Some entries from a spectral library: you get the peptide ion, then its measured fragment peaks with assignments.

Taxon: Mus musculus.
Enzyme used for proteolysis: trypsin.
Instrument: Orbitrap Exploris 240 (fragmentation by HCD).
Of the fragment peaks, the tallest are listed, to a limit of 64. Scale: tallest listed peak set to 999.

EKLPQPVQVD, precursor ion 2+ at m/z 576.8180
129.102, 999
225.697, 654
938.465, 487
839.400, 408
136.076, 366
233.114, 351 y2
325.188, 308 QPV internal
392.205, 270
134.045, 267 y1
557.294, 266 y5
596.342, 255 b5
355.071, 243
226.119, 241
598.372, 235
343.162, 211 y3-H2O
216.135, 206
286.178, 200
371.230, 199 b3
147.113, 192
920.523, 186 b8
120.081, 175
169.134, 173
200.141, 164
175.120, 162
173.129, 138
353.220, 135 b3-H2O
240.136, 131 b2-H2O
361.173, 122 y3
159.113, 118
143.118, 117
796.376, 111
792.462, 110 b7
774.452, 110 b7-H2O
229.156, 106
228.137, 105
258.143, 103 b2
201.125, 101
902.491, 98
199.109, 96
964.456, 93
314.438, 86
559.285, 84
921.539, 81
167.624, 79
509.567, 77
141.106, 74
Reliability: 99%